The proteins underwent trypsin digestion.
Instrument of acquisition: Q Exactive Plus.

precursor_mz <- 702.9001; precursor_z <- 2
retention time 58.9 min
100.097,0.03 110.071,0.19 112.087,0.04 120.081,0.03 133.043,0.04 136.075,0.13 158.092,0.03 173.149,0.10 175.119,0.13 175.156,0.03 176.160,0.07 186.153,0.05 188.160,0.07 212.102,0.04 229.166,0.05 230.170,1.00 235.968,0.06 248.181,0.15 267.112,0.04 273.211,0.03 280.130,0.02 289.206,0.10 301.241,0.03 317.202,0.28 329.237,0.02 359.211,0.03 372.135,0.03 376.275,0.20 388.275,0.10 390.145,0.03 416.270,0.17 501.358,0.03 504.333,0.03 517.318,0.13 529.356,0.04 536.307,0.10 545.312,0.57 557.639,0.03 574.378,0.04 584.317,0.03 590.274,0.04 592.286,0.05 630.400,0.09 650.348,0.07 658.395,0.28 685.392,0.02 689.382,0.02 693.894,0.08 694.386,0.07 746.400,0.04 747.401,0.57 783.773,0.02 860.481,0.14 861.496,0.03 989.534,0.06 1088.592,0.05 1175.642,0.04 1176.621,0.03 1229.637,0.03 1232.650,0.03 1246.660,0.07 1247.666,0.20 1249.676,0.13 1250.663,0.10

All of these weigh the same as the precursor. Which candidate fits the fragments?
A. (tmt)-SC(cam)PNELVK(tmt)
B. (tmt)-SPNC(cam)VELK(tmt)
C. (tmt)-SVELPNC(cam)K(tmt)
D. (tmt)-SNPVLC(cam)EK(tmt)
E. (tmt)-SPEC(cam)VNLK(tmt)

It's C: (tmt)-SVELPNC(cam)K(tmt). Count the b and y ions that match: 3 for A, 3 for B, 11 for C, 3 for D and 3 for E.

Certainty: confident
Matched peaks: 133.043 = imm(C(cam)); 212.102 = int. PN; 230.170 = intact tag; 289.206 = a(1); 317.202 = b(1); 372.135 = int. PNC(cam); 376.275 = y(1); 388.275 = a(2); 416.270 = b(2); 517.318 = a(3); 536.307 = y(2); 545.312 = b(3); 630.400 = a(4); 650.348 = y(3); 658.395 = b(4); 693.894 = precursor-H2O^2; 694.386 = precursor-NH3^2; 747.401 = y(4); 860.481 = y(5); 989.534 = y(6); 1088.592 = y(7)